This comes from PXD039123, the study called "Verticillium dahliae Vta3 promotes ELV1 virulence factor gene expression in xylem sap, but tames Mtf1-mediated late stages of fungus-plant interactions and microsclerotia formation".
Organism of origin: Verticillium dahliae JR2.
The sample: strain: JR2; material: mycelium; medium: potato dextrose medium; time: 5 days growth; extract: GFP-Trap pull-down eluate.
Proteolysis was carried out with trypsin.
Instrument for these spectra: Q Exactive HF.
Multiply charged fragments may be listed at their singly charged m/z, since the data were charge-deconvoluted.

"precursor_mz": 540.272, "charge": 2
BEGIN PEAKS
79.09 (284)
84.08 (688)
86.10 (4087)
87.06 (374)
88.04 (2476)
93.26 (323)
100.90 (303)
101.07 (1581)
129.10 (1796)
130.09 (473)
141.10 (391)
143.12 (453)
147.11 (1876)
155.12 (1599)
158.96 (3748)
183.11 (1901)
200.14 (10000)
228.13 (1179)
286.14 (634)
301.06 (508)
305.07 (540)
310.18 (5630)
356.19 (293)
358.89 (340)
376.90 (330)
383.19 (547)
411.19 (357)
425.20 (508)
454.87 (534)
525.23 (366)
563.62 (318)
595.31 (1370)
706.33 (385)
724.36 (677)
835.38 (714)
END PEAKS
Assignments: 84.08 (Imm-K-NH3), 86.10 (Imm-L/I), 87.06 (a1), 88.04 (Imm-D), 101.07 (Imm-Q), 129.10 (y1-H2O), 130.09 (y1-NH3), 147.11 (y1), 200.14 (a2), 228.13 (b2), 286.14 (int. GID), 310.18 (y2), 356.19 (b3), 425.20 (y3), 525.23 (b5-NH3), 595.31 (y5), 706.33 (y6-H2O), 724.36 (y6), 835.38 (y7-NH3)
Leading candidate: NLQEGIDYK - near certain, 99%
Formula: C47H74N12O17
Matched intensity: 74%
Neutral mass: 1078.529 Da
Residues whose order the peaks leave open: N1-L2, G5-I6